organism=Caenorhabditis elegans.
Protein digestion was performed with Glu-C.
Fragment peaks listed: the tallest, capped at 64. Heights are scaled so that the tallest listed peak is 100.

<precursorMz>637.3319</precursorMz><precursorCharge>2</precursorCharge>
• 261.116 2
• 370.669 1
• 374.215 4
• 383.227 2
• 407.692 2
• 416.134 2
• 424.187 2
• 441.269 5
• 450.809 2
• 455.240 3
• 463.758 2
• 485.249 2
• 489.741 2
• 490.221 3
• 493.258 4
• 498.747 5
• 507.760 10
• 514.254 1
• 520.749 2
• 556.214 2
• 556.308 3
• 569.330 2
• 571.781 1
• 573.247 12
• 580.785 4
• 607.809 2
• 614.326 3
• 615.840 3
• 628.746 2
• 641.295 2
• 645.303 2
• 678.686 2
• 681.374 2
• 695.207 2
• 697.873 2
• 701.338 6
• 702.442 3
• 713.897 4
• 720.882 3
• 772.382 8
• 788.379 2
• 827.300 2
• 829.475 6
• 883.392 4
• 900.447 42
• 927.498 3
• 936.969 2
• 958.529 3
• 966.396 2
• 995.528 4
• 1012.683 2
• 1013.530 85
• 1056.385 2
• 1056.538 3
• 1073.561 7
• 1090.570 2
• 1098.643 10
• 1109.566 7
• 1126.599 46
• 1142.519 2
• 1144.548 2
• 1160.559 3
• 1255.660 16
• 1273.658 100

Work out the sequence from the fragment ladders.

Since the precursor at m/z 637.3319 has charge 2+, its neutral mass is 1272.649 Da.

The y series is read from the C-terminus and starts from water plus a proton (19.018):
y 829.475: +810.457 = unidentified residues
y 958.529: +129.054 = E
y 1073.561: +115.032 = D
From the final y ion to the whole peptide (MH+): 200.10 = possibly A + E

b series (read from the N-terminus; start 1.007, a proton):
b 573.247: +572.240 = unidentified residues
b 701.338: +128.091 = K
b 772.382: +71.044 = A
b 900.447: +128.065 = Q
b 1013.530: +113.083 = L/I
b 1126.599: +113.069 = L/I
From the last b ion up to MH+ less water: 129.05 = E

Joining the ladders at b 573.247 and y 829.475: 128.06 = Q

From these steps alone: [gap 200.10]DEQKAQLLE. Mass does not tell L from I, so L stands for either.

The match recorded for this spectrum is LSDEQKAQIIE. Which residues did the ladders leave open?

LS accounts for the 200.10 gap (calc. 200.116).
Whole peptide: calculated 1272.656 Da, measured 1272.649.

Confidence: 99%
Marked peaks: 498.75 b(9)-NH3^2 | 556.21 b(5)-NH3 | 556.31 y(5)-NH3 | 571.78 y(10)-H2O^2 | 573.25 b(5) | 580.79 y(10)^2 | 701.34 b(6) | 772.38 b(7) | 829.48 y(7) | 900.45 b(8) | 958.53 y(8) | 995.53 b(9)-H2O | 1013.53 b(9) | 1056.54 y(9)-NH3 | 1073.56 y(9) | 1109.57 b(10)-NH3 | 1126.60 b(10) | 1160.56 y(10) | 1273.66 precursor